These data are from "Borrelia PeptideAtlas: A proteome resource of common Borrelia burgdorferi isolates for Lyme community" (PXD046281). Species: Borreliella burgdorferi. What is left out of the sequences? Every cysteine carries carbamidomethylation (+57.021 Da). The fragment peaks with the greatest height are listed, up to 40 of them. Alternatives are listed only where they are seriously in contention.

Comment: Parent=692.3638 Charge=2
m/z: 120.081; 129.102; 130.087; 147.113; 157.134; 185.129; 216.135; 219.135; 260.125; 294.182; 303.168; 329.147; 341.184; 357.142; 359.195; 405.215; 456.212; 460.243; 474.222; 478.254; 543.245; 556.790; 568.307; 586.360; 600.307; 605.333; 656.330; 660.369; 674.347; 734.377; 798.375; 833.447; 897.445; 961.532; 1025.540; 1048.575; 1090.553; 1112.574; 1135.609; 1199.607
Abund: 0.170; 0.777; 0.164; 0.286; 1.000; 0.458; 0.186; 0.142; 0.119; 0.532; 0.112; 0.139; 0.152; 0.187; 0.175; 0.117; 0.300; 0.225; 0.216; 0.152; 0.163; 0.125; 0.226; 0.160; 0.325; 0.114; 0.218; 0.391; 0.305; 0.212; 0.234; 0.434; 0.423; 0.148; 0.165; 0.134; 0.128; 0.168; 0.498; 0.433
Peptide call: AISSKVEM(ox)VEFK (confidence 99%)
Precursor error: +1.1 ppm
Explained intensity: 80%
Precursor neutral mass: 1382.713 Da
Fragment ions: 120.08 = immonium F | 129.10 = y1-H2O | 130.09 = y1-NH3 | 147.11 = y1 | 157.13 = a2 | 185.13 = b2 | 216.14 = internal SK | 294.18 = y2 | 303.17 = internal SSK | 341.18 = b4-H2O | 359.20 = b4 | 405.22 = y3-H2O | 556.79 = y9^2 | 568.31 = y10-CH4SO^2 | 586.36 = b6 | 600.31 = y10^2 | 605.33 = y5-CH4SO | 660.37 = precursor-CH4SO^2 | 734.38 = y6-CH4SO | 798.38 = y6 | 833.45 = y7-CH4SO | 897.45 = y7 | 961.53 = y8-CH4SO | 1025.54 = y8 | 1048.58 = y9-CH4SO | 1090.55 = b10 | 1112.57 = y9 | 1135.61 = y10-CH4SO | 1199.61 = y10